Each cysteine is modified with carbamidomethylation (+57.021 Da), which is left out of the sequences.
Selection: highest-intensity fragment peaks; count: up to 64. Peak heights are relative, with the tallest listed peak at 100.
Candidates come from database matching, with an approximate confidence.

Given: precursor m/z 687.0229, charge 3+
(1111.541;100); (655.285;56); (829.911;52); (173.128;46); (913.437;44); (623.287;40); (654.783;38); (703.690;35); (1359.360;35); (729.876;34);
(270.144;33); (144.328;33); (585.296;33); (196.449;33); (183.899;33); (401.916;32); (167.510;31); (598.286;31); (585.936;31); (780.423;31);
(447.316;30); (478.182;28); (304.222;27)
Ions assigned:
  913.437 y9
  1111.541 y11
  729.876 y14 2+
  829.911 y16 2+
  270.144 b3-H2O
  173.128 a2
Call: ISSIAEPLHPTPPMGSEAPK (prob. 60%)
Neutral mass: 2058.047 Da

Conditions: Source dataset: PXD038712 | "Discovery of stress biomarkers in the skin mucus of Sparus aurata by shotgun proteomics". Biological source: Sparus aurata. The sample: material: skin mucus; treatment: hypoxia. The protease here was trypsin. Acquisition instrument: Q Exactive.